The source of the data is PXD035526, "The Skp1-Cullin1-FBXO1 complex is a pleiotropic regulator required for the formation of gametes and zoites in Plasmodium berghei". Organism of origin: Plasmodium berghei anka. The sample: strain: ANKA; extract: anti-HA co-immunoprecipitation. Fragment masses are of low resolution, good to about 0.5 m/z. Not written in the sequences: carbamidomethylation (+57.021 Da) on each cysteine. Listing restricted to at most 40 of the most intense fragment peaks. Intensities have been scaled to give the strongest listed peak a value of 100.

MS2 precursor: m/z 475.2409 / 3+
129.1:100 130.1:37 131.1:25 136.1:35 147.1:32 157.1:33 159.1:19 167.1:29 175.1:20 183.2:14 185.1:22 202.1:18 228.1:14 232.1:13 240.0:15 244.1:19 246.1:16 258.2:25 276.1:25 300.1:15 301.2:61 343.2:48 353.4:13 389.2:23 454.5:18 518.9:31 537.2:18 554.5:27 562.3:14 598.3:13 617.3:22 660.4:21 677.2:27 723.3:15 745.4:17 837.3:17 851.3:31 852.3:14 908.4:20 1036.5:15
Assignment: SNN(+0.98)AGAYKEVIEK
P(correct): 95%
Other candidates: n/a
Mods: deamidation on N3
Monoisotopic mass: 1422.6991 Da
Precursor error: +1.3 ppm
Explained intensity: 44%
Labelled peaks: y1-18 = 129.1, Y immonium = 136.1, y1 = 147.1, y9^2 = 518.9, y10^2 = 554.5, y2 = 276.1, y3 = 389.2, y5 = 617.3, b2-17 = 185.1, y7 = 908.4, b3^2 = 159.1, b2 = 202.1, y7^2 = 454.5, y6 = 745.4, b3-17 or y5-18^2 = 300.1, y9 = 1036.5